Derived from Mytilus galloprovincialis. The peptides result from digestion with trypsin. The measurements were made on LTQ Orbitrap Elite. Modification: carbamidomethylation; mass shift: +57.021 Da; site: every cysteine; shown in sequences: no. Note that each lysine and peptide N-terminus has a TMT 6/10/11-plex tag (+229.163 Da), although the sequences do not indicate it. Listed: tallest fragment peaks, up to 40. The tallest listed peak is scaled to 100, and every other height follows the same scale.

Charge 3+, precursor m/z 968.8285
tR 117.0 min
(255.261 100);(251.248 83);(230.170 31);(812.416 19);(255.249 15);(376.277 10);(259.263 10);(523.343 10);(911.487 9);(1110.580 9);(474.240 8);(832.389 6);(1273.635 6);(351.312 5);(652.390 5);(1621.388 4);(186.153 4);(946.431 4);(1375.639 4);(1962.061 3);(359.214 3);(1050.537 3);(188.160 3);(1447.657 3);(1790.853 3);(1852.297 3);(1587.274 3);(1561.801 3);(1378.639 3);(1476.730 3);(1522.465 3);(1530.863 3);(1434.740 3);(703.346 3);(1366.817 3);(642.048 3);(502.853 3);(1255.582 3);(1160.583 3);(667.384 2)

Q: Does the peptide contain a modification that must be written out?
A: None to report.

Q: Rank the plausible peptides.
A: EDTQENKDNVYAQVCEFK
ID confidence: 0.99

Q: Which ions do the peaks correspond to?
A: 230.170 (intact tag) | 812.416 (y4) | 376.277 (y1) | 523.343 (y2) | 911.487 (y5) | 1110.580 (y7) | 474.240 (b2) | 832.389 (b5) | 1273.635 (y8) | 652.390 (y3) | 946.431 (b6) | 359.214 (b1) | 703.346 (b4)